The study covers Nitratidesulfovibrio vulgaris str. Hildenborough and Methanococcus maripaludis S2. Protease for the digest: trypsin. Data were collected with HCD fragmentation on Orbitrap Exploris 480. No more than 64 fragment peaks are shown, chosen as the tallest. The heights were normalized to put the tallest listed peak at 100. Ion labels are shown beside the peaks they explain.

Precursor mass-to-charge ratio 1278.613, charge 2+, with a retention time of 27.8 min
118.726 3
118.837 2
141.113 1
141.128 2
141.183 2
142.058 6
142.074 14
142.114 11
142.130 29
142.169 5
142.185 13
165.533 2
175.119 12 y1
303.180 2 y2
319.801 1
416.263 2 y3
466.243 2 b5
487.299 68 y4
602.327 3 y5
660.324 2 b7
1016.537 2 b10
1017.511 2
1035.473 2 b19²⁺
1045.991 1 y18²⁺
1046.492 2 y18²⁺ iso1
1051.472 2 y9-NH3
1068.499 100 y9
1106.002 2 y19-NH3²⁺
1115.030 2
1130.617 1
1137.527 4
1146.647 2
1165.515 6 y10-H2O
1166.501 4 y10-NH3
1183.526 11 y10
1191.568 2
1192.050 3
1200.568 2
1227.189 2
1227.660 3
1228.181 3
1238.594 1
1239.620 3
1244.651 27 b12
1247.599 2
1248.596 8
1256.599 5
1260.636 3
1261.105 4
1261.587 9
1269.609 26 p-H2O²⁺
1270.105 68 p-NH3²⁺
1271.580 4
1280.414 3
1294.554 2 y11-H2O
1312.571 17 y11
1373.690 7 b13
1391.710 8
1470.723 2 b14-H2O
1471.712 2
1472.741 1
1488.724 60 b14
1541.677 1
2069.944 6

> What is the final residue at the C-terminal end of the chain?
Arginine, i.e. R.

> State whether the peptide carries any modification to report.
Yes - deamidation on N14.

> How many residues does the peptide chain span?
Number of residues: 23.

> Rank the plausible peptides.
* GATVHGHSLRLDEN(deam)GMMFDALQR (confidence 99%)

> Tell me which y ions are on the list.
y1, y2, y3, y4, y5, y9, y10, y11 and y18.